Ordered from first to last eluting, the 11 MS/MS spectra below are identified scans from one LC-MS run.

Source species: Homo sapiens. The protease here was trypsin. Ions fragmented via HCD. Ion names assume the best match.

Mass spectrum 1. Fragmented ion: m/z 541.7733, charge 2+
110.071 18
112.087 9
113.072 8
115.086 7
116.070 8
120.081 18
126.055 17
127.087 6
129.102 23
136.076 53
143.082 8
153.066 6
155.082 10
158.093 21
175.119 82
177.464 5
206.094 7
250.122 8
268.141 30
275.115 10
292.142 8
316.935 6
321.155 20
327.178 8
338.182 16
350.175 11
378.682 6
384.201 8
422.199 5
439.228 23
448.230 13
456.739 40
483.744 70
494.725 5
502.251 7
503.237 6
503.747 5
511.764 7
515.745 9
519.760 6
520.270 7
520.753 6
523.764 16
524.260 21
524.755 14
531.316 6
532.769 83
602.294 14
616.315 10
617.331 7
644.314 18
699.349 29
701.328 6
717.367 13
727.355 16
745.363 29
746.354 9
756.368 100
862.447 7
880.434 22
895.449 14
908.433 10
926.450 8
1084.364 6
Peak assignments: {"y1": 175.119, "y2": 338.182, "y3": 439.228, "y4": 602.294, "y5": 699.349, "y5^2": 350.175, "y6": 756.368, "y6^2": 378.682, "y7^2": 456.739, "b2": 327.178, "b3": 384.201, "b5": 644.314, "b6": 745.363, "b7": 908.433, "y1-NH3": 158.093, "y2-NH3": 321.155, "y3-NH3": 422.199, "y7-NH3": 895.449, "y7-NH3^2": 448.230, "b6-H2O": 727.355, "a1": 143.082, "a6": 717.367, "a7": 880.434, "precursor-H2O^2": 532.769, "internal GP-CO": 127.087, "internal GP": 155.082, "imm. R-NH3": 112.087, "imm. Y": 136.076}
Putative peptide: (ac)-QRGPYTYR
Probability correct: 99%
Protein: Platelet glycoprotein 4 (CD36, P16671)

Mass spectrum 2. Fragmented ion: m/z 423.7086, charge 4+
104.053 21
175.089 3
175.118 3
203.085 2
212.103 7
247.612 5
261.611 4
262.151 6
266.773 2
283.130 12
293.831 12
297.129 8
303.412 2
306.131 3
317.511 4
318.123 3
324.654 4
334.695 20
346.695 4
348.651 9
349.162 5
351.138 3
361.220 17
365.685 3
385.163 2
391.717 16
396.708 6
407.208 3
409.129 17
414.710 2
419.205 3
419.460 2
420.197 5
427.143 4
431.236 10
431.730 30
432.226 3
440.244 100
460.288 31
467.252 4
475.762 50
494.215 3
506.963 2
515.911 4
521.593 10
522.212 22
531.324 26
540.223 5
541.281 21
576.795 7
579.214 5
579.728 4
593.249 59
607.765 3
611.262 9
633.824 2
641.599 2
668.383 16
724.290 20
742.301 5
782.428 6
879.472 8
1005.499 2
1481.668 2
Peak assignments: {"y1": 175.118, "y2": 262.151, "y3": 361.220, "y4": 460.288, "y5": 531.324, "y6": 668.383, "y6^2": 334.695, "y7": 782.428, "y7^2": 391.717, "y8": 879.472, "y8^2": 440.244, "y8^3": 293.831, "y9^2": 475.762, "y9^3": 317.511, "y10^2": 541.281, "y11^2": 576.795, "y14^3": 521.593, "b3": 427.143, "b4": 540.223, "b5": 611.262, "b5^2": 306.131, "b6": 742.301, "y8-H2O^2": 431.236, "y8-NH3^2": 431.730, "y9-NH3^2": 467.252, "b3-H2O": 409.129, "b4-H2O": 522.212, "b4-H2O^2": 261.611, "b5-H2O": 593.249, "b5-H2O^2": 297.129, "b6-H2O": 724.290, "b11-H2O^2": 607.765, "precursor-H2O^4": 419.205, "internal AM-CO": 175.089, "internal AM": 203.085, "internal PN": 212.103, "internal PNH": 349.162, "internal APNH": 420.197, "imm. M": 104.053, "precursor-H2O^4 iso1": 419.460}
Putative peptide: (ac)-SC(cam)HLAMAPNHAVVSR
Probability correct: 99%
Protein: Lactotransferrin (LTF, P02788)

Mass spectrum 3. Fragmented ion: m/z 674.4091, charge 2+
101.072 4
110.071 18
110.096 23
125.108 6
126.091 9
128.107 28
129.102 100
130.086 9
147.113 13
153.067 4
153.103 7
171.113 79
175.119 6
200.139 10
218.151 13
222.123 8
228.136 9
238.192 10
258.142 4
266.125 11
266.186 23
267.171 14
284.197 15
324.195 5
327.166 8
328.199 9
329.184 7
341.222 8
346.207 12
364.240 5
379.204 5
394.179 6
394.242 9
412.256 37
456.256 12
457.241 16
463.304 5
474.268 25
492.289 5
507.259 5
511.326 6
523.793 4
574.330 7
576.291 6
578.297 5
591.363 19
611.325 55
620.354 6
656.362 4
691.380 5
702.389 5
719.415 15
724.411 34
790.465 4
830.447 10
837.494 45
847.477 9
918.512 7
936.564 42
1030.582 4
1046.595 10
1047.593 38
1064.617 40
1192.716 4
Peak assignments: {"y1": 147.113, "y2": 218.151, "y3": 346.207, "y4": 474.268, "y5": 611.325, "y6": 724.411, "y7": 837.494, "y8": 936.564, "y9": 1064.617, "y10": 1192.716, "b2": 284.197, "b3": 412.256, "b4": 511.326, "y1-H2O": 129.102, "y1-NH3": 130.086, "y2-H2O": 200.139, "y3-H2O": 328.199, "y3-NH3": 329.184, "y4-H2O": 456.256, "y4-NH3": 457.241, "y9-NH3": 1047.593, "b2-H2O": 266.186, "b2-NH3": 267.171, "b3-H2O": 394.242, "a1": 128.107, "internal QV": 228.136, "internal HQ": 266.125, "internal QVL": 341.222, "internal VLLH": 463.304, "imm. Q": 101.072, "imm. H": 110.071}
Putative peptide: (ac)-LKQVLLHQQAK
Probability correct: 99%
Protein: Lactotransferrin (LTF, P02788)

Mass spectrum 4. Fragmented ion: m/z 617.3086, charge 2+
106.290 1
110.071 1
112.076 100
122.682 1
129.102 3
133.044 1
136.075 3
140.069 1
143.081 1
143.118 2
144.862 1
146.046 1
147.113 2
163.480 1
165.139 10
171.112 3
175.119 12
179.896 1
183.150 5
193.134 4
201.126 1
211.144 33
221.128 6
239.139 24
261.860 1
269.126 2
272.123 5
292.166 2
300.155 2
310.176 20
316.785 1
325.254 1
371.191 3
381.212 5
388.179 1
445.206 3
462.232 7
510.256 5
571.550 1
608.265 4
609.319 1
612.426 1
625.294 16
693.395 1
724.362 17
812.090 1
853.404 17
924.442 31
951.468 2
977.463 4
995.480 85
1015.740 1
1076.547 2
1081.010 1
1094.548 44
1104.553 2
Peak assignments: {"y1": 175.119, "y4": 462.232, "y5": 625.294, "y6": 724.362, "y7": 853.404, "y8": 924.442, "y9": 995.480, "y10": 1094.548, "b1": 140.069, "b2": 239.139, "b3": 310.176, "b4": 381.212, "b5": 510.256, "b6": 609.319, "y3-NH3": 388.179, "y4-NH3": 445.206, "y5-NH3": 608.265, "y9-H2O": 977.463, "y10-H2O": 1076.547, "b2-H2O": 221.128, "b3-H2O": 292.166, "a1": 112.076, "a2": 211.144, "internal AA": 143.081, "internal VA-CO": 143.118, "internal VA": 171.112, "internal AAE": 272.123, "internal AEV": 300.155, "internal VAAE": 371.191, "imm. Y": 136.075}
Putative peptide: (ac)-PVAAEVYGTER
Probability correct: 99%
Protein: Lactotransferrin (LTF, P02788)

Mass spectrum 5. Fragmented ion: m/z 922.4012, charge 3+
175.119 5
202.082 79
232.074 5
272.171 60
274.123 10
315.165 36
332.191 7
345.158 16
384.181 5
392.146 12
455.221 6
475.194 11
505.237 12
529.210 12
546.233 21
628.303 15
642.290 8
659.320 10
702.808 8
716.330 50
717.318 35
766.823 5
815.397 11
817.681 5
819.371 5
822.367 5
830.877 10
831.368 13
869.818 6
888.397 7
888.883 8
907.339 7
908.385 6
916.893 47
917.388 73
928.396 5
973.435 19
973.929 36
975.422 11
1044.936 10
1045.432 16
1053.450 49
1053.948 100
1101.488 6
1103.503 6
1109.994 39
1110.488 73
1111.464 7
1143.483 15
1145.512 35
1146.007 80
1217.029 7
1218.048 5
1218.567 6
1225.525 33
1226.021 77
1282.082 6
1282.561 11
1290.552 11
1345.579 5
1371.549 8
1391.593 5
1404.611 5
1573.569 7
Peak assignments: {"y1": 175.119, "y4": 505.237, "y6": 716.330, "y7": 815.397, "y8": 975.422, "y10": 1218.567, "y12": 1404.611, "y12^2": 702.808, "y14^2": 831.368, "y15^2": 888.883, "y16^2": 917.388, "y17^2": 973.929, "y18^2": 1053.948, "y19^2": 1110.488, "y20^2": 1146.007, "y21^2": 1226.021, "y21^3": 817.681, "y22^2": 1282.561, "b2": 202.082, "b3": 315.165, "b4": 475.194, "b5": 546.233, "b6": 659.320, "y14-H2O^2": 822.367, "y16-H2O^2": 908.385, "y18-H2O^2": 1044.936, "y18-NH3^2": 1045.432, "y19-H2O^2": 1101.488, "y21-H2O^2": 1217.029, "b5-NH3": 529.210, "b6-NH3": 642.290, "internal C(cam)A": 232.074, "internal LC(cam)": 274.123, "internal LC(cam)A": 345.158}
Putative peptide: SNLC(cam)ALC(cam)IGDEQGEN(deam)KC(cam)VPNSNER
Probability correct: 95%
Protein: Lactotransferrin (LTF, P02788)

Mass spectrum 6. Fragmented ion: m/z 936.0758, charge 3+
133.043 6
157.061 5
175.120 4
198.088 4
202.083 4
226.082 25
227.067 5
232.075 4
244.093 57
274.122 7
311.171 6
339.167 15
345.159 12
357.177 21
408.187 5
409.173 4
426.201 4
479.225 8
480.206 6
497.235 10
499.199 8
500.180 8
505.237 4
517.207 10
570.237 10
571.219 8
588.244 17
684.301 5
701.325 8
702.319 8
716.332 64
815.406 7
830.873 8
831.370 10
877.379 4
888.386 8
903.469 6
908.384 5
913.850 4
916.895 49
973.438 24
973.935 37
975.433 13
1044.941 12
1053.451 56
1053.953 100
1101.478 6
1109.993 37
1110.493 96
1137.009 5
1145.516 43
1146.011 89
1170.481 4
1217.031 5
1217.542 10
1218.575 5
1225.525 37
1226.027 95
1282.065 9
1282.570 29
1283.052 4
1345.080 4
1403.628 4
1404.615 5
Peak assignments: {"y1": 175.120, "y4": 505.237, "y6": 716.332, "y7": 815.406, "y8": 975.433, "y12": 1403.628, "y12^2": 702.319, "y14^2": 830.873, "y15^2": 888.386, "y16^2": 916.895, "y17^2": 973.438, "y18^2": 1053.451, "y19^2": 1109.993, "y20^2": 1145.516, "y21^2": 1225.525, "y22^2": 1282.065, "b2": 244.093, "b3": 357.177, "b4": 517.207, "b5": 588.244, "b6": 701.325, "y16-NH3^2": 908.384, "y18-NH3^2": 1044.941, "y19-NH3^2": 1101.478, "y20-NH3^2": 1137.009, "b2-H2O": 226.082, "b2-NH3": 227.067, "b3-H2O": 339.167, "b4-H2O": 499.199, "b4-NH3": 500.180, "b5-H2O": 570.237, "b5-NH3": 571.219, "b6-NH3": 684.301, "internal NS": 202.083, "internal C(cam)A": 232.075, "internal LC(cam)": 274.122, "internal VPN": 311.171, "internal LC(cam)A": 345.159, "imm. C(cam)": 133.043, "y14^2 iso1": 831.370, "y17^2 iso1": 973.935, "y18^2 iso1": 1053.953, "y19^2 iso1": 1110.493, "y20^2 iso1": 1146.011, "y21^2 iso1": 1226.027}
Putative peptide: (ac)-SNLC(cam)ALC(cam)IGDEQGENKC(cam)VPNSNER
Probability correct: 99%
Protein: Lactotransferrin (LTF, P02788)

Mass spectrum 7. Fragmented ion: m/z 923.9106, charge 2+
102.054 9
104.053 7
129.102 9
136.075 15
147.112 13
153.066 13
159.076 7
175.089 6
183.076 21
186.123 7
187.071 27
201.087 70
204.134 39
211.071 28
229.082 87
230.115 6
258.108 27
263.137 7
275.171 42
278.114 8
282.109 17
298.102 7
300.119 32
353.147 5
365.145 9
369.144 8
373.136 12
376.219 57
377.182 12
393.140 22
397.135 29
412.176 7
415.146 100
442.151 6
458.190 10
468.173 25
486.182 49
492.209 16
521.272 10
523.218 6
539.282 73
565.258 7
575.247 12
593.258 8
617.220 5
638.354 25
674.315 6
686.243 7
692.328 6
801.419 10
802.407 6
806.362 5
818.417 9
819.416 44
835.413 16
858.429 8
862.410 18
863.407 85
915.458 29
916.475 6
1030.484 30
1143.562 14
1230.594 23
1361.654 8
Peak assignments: {"y1": 147.112, "y2": 204.134, "y3": 275.171, "y4": 376.219, "y5": 539.282, "y6": 638.354, "y7": 801.419, "y8": 858.429, "y9": 915.458, "y10": 1030.484, "y11": 1143.562, "y12": 1230.594, "b2": 229.082, "b3": 300.119, "b4": 415.146, "b5": 486.182, "b6": 617.220, "y1-H2O": 129.102, "y2-H2O": 186.123, "y5-H2O": 521.272, "b2-H2O": 211.071, "b3-H2O": 282.109, "b4-H2O": 397.135, "b5-H2O": 468.173, "b7-H2O": 686.243, "a2": 201.087, "a5": 458.190, "internal AD-CO": 159.076, "internal AD": 187.071, "internal TAG": 230.115, "internal ADA": 258.108, "internal YV": 263.137, "internal GGY": 278.114, "internal GGYV": 377.182, "internal DGGY": 393.140, "imm. E": 102.054, "imm. M": 104.053, "imm. Y": 136.075}
Putative peptide: (ac)-GEADAMSLDGGYVYTAGK
Probability correct: 99%
Protein: Lactotransferrin (LTF, P02788)

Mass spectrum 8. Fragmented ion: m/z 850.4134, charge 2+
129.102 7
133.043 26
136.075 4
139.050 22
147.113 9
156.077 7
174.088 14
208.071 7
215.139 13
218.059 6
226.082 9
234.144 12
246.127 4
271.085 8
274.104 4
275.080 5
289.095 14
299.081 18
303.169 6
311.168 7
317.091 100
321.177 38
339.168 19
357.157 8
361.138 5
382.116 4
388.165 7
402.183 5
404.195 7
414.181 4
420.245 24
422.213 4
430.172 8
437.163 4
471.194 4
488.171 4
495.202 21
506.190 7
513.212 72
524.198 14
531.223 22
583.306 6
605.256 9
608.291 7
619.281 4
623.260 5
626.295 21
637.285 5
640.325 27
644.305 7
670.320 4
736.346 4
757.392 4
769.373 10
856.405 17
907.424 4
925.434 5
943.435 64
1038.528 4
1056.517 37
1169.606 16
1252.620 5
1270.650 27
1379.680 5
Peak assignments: {"y1": 147.113, "y2": 234.144, "y3": 321.177, "y4": 420.245, "y5": 583.306, "y6": 640.325, "y7": 769.373, "y8": 856.405, "y9": 943.435, "y10": 1056.517, "y11": 1169.606, "y12": 1270.650, "b3": 317.091, "b4": 430.172, "b5": 531.223, "b6": 644.305, "b7": 757.392, "y1-H2O": 129.102, "y3-H2O": 303.169, "y9-H2O": 925.434, "b2-H2O": 139.050, "b3-H2O": 299.081, "b5-H2O": 513.212, "b6-H2O": 626.295, "a3": 289.095, "a4": 402.183, "internal IT": 215.139, "internal GC(cam)": 218.059, "internal SEG": 274.104, "internal SSEG": 361.138, "internal SEGY": 437.163, "imm. C(cam)": 133.043, "imm. Y": 136.075}
Putative peptide: (ac)-GGC(cam)ITLISSEGYVSSK
Probability correct: 99%
Protein: Polymeric immunoglobulin receptor (PIGR, P01833)

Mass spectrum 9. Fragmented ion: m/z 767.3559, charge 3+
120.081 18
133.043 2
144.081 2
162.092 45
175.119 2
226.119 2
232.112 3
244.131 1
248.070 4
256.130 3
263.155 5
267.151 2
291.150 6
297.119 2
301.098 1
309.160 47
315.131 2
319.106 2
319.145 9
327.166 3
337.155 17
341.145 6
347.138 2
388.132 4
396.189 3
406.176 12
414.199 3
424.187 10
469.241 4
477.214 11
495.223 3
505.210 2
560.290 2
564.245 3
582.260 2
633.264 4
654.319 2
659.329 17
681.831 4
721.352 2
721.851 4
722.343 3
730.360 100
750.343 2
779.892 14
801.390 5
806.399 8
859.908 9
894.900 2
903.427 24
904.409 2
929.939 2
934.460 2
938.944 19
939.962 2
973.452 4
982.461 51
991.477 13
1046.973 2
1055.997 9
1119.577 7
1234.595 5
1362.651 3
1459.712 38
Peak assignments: {"y1": 175.119, "y5": 659.329, "y6": 806.399, "y7": 934.460, "y8": 991.477, "y9": 1119.577, "y9^2": 560.290, "y10": 1234.595, "y12": 1362.651, "y12^2": 681.831, "y13": 1459.712, "y13^2": 730.360, "y14^2": 779.892, "y15^2": 859.908, "y16^2": 903.427, "y17^2": 938.944, "y18^2": 982.461, "y19^2": 1055.997, "b2": 337.155, "b3": 424.187, "b4": 495.223, "b5": 582.260, "y13-H2O^2": 721.352, "y13-NH3^2": 721.851, "y17-H2O^2": 929.939, "y18-H2O^2": 973.452, "b2-H2O": 319.145, "b3-H2O": 406.176, "b4-H2O": 477.214, "b5-H2O": 564.245, "a1": 162.092, "a2": 309.160, "a3": 396.189, "internal PGA": 226.119, "internal DK": 244.131, "internal SC(cam)": 248.070, "internal ASC(cam)-H2O": 301.098, "internal ASC(cam)": 319.106, "internal PGAD": 341.145, "internal SC(cam)V": 347.138, "internal PGADK": 469.241, "imm. F": 120.081, "imm. C(cam)": 133.043}
Putative peptide: (ac)-FFSASC(cam)VPGADKGQFPNLC(cam)R
Probability correct: 99%
Protein: Lactotransferrin (LTF, P02788)

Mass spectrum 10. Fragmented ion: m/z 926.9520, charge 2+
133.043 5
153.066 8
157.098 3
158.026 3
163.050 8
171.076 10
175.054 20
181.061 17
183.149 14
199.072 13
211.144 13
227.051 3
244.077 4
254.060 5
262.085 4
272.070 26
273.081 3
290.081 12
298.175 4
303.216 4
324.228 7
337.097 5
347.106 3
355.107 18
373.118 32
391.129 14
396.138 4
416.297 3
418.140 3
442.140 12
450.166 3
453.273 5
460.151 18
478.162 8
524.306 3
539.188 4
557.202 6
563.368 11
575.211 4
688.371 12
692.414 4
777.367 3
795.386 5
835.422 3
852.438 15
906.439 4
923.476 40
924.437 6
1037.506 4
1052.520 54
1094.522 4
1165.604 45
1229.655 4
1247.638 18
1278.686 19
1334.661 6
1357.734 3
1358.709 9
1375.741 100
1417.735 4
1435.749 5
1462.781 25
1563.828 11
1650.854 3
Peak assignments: {"y2": 303.216, "y3": 416.297, "y4": 563.368, "y5": 692.414, "y6": 852.438, "y7": 923.476, "y8": 1052.520, "y9": 1165.604, "y10": 1278.686, "y11": 1375.741, "y11^2": 688.371, "y12": 1462.781, "y13": 1563.828, "y14": 1650.854, "b2": 290.081, "b3": 391.129, "b4": 478.162, "b5": 575.211, "y6-NH3": 835.422, "y7-NH3": 906.439, "y11-H2O": 1357.734, "y11-NH3": 1358.709, "b2-H2O": 272.070, "b3-H2O": 373.118, "b4-H2O": 460.151, "b5-H2O": 557.202, "a1": 175.054, "a2": 262.085, "a4": 450.166, "internal PL-CO": 183.149, "internal PL": 211.144, "internal SPL": 298.175, "internal PLL": 324.228, "internal PLLE": 453.273, "internal PLLEA": 524.306, "imm. C(cam)": 133.043}
Putative peptide: (ac)-C(cam)STSPLLEAC(cam)EFLRK
Probability correct: 99%
Protein: Lactotransferrin (LTF, P02788)

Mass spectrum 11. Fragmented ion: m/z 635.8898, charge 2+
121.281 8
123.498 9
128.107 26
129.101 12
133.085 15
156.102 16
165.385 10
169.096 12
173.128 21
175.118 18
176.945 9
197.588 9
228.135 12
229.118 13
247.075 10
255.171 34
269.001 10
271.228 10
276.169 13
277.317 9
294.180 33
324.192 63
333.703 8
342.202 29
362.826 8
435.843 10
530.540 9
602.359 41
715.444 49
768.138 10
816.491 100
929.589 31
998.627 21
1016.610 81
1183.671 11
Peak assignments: {"y1": 175.118, "y2": 276.169, "y5": 602.359, "y6": 715.444, "y7": 816.491, "y8": 929.589, "y9": 1016.610, "b1": 156.102, "b2": 255.171, "b3": 342.202, "b3-H2O": 324.192, "a1": 128.107, "internal LN": 228.135}
Putative peptide: (ac)-LVSLTLNLVTR
Probability correct: 99%
Protein: Polymeric immunoglobulin receptor (PIGR, P01833)